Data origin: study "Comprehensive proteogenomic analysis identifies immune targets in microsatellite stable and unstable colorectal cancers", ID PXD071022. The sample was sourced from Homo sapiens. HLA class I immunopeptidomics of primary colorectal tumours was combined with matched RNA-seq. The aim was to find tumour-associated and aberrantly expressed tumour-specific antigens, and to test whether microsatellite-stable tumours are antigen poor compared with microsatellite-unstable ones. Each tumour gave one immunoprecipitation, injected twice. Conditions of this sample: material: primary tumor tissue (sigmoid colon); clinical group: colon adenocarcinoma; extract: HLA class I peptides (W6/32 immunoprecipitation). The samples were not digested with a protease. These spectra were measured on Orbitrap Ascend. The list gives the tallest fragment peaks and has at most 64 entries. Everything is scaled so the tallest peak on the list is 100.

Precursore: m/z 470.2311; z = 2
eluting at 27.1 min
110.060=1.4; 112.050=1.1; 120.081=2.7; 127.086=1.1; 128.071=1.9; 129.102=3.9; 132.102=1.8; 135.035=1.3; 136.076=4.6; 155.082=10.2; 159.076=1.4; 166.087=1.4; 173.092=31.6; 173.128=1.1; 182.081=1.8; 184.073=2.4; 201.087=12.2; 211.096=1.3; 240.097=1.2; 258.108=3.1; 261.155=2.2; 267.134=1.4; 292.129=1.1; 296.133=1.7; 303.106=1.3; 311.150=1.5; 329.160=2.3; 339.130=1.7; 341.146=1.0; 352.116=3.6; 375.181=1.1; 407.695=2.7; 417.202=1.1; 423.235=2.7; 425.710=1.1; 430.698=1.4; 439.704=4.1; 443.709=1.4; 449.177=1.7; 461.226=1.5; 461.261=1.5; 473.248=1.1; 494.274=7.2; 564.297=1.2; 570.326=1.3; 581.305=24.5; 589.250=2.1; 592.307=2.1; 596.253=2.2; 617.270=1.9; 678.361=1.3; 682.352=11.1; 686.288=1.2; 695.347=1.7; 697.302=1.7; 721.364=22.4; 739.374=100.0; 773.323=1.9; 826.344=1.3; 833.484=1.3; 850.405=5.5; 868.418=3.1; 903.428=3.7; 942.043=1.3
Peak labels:
mz,ion
166.087,y1
267.134,y2
423.235,y3
494.274,y4
581.305,y5
682.352,y6
739.374,y7
868.418,y8
201.087,b2
258.108,b3
721.364,y7-H2O
850.405,y8-H2O
425.710,y8-H2O^2
240.097,b3-H2O
341.146,b4-H2O
173.092,a2
461.226,precursor-H2O^2
159.076,int GT
120.081,immonium F
Sequences that fit:
1. AEGTSARTF - 99%
Elemental formula: C39H62N12O15; Precursor mass error: +2.0 ppm; Matched intensity: 72%; Backbone bonds with an ion: 8 of 8; Protein match: Citron Rho-interacting kinase (CIT, O14578); Precursor neutral mass: 938.448 Da; Stretches of unproven order: none